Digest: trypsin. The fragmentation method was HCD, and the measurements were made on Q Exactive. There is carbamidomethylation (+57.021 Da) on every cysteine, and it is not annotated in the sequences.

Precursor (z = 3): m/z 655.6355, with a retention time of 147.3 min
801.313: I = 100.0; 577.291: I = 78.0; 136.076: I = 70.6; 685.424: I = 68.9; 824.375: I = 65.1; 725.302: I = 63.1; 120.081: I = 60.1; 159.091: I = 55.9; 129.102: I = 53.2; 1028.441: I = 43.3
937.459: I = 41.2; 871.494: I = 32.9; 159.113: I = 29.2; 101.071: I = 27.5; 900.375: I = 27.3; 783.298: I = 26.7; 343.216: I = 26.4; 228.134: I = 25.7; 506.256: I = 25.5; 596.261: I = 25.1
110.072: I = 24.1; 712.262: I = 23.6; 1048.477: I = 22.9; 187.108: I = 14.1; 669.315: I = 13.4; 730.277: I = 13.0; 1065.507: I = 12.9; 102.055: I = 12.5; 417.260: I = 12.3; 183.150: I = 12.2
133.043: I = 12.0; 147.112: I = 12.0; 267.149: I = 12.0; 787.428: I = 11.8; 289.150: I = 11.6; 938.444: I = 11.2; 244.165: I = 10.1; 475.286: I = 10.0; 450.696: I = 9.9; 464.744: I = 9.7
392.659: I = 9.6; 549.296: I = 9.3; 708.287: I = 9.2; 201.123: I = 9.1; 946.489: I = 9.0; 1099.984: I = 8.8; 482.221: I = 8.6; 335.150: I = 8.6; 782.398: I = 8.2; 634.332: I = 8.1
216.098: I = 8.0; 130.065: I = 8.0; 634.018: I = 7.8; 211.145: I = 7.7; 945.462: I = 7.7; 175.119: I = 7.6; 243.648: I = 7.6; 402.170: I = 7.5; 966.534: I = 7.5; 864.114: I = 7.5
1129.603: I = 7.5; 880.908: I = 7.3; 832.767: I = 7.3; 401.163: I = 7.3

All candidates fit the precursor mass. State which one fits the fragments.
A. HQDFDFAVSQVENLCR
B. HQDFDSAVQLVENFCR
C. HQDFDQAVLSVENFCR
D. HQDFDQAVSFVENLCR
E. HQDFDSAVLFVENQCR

Choose B, HQDFDSAVQLVENFCR. b and y ions matched: 2 for A, 14 for B, 6 for C, 4 for D and 8 for E.

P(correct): 0.99
Peak assignments: [(801.313, "b7"), (824.375, "y6"), (725.302, "y5"), (120.081, "immonium F"), (1028.441, "b9"), (937.459, "y7"), (101.071, "immonium Q"), (900.375, "b8"), (783.298, "b7-H2O"), (228.134, "internal VQ"), (596.261, "y4"), (110.072, "immonium H"), (712.262, "b6-H2O"), (1048.477, "y8-NH3"), (730.277, "b6"), (1065.507, "y8"), (102.055, "immonium E"), (133.043, "immonium C(cam)"), (450.696, "b8^2+"), (708.287, "y5-NH3"), (482.221, "y3"), (335.150, "y2"), (175.119, "y1"), (401.163, "b7^2+")]
Probable second peptide in the scan: RFICPLTGM(+15.99)WPINTLK [z=3] - y1 147.112, b3 417.260, y4 475.286, b4 577.291, y6 685.424, b6 787.428